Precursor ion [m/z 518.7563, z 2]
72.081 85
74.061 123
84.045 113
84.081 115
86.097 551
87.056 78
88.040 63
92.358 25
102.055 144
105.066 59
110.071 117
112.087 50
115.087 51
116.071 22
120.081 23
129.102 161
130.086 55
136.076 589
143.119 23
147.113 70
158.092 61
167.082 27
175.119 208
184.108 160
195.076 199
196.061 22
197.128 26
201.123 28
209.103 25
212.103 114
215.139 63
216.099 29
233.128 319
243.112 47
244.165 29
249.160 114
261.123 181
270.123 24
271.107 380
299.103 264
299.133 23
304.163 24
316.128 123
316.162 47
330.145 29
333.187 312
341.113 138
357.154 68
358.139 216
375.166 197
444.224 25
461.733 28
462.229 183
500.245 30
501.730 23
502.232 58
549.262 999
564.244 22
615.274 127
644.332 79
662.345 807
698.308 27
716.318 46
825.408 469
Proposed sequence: NPYLSEGTR
Confidence: confident
Other candidates: nothing close
Molecular formula: C44H69N13O16
Calculated mass: 1035.4985 Da
Precursor error: -0.5 ppm
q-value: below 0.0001
Source protein: UspA domain-containing protein (LOC100785706, I1MN16)
Location: 95-103
Protein's organism: Glycine max
Precursor neutral mass: 1035.498 Da
Residues the ladder does not order: G7-T8
Annotation:
74.061 → immonium T
84.045 → immonium E-H2O
86.097 → immonium L/I
87.056 → a1
102.055 → immonium E
112.087 → immonium R-NH3
136.076 → immonium Y
158.092 → y1-NH3
175.119 → y1
184.108 → a2
195.076 → b2-NH3
201.123 → int. LS
212.103 → b2
233.128 → int. PY-CO
261.123 → int. PY
316.162 → y3-NH3
333.187 → y3
357.154 → b3-H2O
358.139 → b3-NH3
375.166 → b3
444.224 → y4-H2O
461.733 → y8(2+)
462.229 → y4
549.262 → y5
644.332 → y6-H2O
662.345 → y6
825.408 → y7

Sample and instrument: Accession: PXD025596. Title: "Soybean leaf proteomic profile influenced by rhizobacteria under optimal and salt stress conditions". Sample origin: Glycine max. Sample conditions: material: leaf; setting: growth chamber, vermiculite; time: 28 days after planting. Enzyme used for proteolysis: trypsin. Instrument = Q Exactive HF.